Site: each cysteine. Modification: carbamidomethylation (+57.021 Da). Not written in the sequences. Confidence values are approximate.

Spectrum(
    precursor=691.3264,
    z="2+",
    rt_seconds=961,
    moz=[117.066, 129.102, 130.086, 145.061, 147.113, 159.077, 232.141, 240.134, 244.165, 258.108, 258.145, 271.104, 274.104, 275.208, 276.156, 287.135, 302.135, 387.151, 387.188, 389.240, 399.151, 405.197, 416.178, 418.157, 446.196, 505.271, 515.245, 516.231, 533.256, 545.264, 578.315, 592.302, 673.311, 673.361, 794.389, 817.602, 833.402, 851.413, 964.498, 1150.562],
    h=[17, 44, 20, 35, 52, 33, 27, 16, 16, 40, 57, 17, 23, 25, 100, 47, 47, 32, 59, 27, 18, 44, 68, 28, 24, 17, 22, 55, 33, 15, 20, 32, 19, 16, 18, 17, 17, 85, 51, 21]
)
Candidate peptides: {"SGSGEIGSETSDKK": "secure"}
Modifications: none
Formula: C54H92N16O26
Error: +1.0 ppm
Explained intensity: 45%
Organism: Homo sapiens
Residues the ladder does not order: S1-G2, G4-E5, S8-E9, T10-D12
Assigned peaks:
ion	m/z
a2	117.066
y1-H2O	129.102
y1-NH3	130.086
b2	145.061
y1	147.113
int. IGS-H2O	240.134
int. IGS	258.145
b4-H2O	271.104
int. SGE	274.104
y2	275.208
int. SGEI	387.188
b5	418.157
y5	578.315
y7	794.389
y8-H2O	833.402
y8	851.413
y9	964.498
y11	1150.562

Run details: The sample derives from Homo sapiens. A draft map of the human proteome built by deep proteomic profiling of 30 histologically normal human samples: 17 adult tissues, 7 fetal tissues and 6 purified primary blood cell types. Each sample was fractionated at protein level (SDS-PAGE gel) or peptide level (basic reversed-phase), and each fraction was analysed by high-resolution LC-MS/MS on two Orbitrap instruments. Sample details: clinical group: histologically normal; time: adult; material: frontal cortex; extract: SDS-PAGE gel protein fractionation; method: gel fractionation, LTQ Orbitrap Elite; fraction: 04. Protein digestion was performed with trypsin. Fragmentation: HCD.